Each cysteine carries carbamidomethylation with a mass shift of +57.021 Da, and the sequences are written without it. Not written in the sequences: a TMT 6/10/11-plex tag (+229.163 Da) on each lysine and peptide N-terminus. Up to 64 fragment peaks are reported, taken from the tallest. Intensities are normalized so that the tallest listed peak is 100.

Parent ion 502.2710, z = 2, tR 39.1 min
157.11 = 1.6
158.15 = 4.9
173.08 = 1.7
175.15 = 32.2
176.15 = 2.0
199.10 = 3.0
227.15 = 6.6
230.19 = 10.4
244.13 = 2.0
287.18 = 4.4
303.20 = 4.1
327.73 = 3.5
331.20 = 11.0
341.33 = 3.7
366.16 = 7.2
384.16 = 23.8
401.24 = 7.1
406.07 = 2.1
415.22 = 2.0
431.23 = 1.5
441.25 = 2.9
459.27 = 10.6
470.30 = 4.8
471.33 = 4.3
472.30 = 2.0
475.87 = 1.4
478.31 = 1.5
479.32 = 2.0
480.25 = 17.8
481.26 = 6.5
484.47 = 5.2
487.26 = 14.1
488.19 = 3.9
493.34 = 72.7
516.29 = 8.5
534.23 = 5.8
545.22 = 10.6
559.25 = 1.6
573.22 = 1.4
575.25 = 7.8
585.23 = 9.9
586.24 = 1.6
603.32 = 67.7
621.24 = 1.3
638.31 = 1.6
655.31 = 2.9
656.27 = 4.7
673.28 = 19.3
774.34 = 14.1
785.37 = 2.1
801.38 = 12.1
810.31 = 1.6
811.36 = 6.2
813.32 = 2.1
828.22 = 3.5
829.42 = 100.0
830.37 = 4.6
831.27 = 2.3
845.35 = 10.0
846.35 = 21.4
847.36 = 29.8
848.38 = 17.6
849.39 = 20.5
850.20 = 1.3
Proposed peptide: TQGSPER
ID confidence: firm
Calculated mass: 1002.5297 Da
Precursor mass error: -2.3 ppm
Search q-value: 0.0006
Specificity: one end was not made by the enzyme
Order taken from the database: P5-E6
Ions assigned:
829.42,b6
493.34,prec-H2O^2+
603.32,b4
175.15,y1
384.16,y3-NH3
673.28,y6
801.38,a6
331.20,b1
459.27,b2
545.22,y5
585.23,b4-H2O
516.29,b3
401.24,y3
811.36,b6-H2O
158.15,y1-NH3
470.30,y4-H2O
656.27,y6-NH3
830.37,b6 M+1
287.18,y2-NH3
303.20,a1
441.25,b2-H2O
655.31,y6-H2O

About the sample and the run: Organism(s): Rattus norvegicus. The sample was digested using trypsin. How were the spectra acquired? On Orbitrap Fusion Lumos, using CID. Low-resolution MS/MS; allow 0.5 m/z on fragment masses.